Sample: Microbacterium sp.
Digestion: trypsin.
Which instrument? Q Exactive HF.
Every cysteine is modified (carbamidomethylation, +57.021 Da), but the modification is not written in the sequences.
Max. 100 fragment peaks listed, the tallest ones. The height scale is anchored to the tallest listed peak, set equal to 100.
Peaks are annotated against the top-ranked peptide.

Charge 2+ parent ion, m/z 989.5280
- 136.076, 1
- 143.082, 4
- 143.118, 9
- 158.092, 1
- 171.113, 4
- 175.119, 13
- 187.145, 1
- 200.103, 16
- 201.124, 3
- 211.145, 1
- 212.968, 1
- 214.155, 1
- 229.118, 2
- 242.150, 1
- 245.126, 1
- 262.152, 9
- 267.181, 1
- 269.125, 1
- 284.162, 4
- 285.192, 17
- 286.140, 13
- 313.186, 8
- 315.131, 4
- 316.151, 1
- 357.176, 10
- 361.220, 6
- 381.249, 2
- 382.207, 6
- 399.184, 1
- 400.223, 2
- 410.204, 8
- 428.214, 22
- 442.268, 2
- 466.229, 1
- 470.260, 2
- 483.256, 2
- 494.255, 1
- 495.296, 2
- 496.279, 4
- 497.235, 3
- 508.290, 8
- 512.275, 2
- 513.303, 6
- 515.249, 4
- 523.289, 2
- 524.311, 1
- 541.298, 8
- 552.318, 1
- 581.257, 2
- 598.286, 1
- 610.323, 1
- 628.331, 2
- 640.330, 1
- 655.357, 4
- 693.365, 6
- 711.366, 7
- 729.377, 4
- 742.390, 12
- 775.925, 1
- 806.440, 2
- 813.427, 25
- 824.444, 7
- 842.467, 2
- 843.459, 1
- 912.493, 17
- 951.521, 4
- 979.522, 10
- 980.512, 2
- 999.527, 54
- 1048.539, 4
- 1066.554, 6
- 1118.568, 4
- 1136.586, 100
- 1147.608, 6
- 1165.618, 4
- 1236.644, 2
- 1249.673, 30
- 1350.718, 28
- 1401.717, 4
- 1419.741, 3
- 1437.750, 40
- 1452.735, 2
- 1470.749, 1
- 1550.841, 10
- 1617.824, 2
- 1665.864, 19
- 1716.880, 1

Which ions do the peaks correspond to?
y10 at 1136.586, y9 at 999.527, y13 at 1437.750, y11 at 1249.673, y12 at 1350.718, y7 at 813.427, b5 at 428.214, y15 at 1665.864, y8 at 912.493, a4 at 285.192, b3 at 200.103, y1 at 175.119, internal GID at 286.140, y6 at 742.390, b10 at 979.522, internal AGID at 357.176, y14 at 1550.841, y2 at 262.152, internal GI-28 at 143.118, y4 at 508.290, b5-18 at 410.204, b4 at 313.186, b6 at 541.298, b8-18 at 711.366, b9-18 at 824.444, a6 at 513.303, b11 at 1066.554, y3 at 361.220, b12-18 at 1147.608, b2 at 143.082, y5 at 655.357, b8 at 729.377, y10-18 at 1118.568, b12 at 1165.618, a10 at 951.521, internal GI at 171.113, b11-18 at 1048.539, internal LS at 201.124, y13-18 at 1419.741, internal ID at 229.118, prec-18^2+ at 980.512, b9 at 842.467, b6-18 at 523.289, a5 at 400.223, b7 at 628.331, b16 at 1617.824, b15-18 at 1452.735, internal AGI at 242.150, b15 at 1470.749, b17 at 1716.880, y2-17 at 245.126, internal DLS at 316.151, y14^2+ at 775.925, b7-18 at 610.323, y1-17 at 158.092

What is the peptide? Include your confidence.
{"AAGIDLSTIHSVASFFVSR": "99%"}

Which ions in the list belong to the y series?
y1, y2, y3, y4, y5, y6, y7, y8, y9, y10, y11, y12, y13, y14 and y15.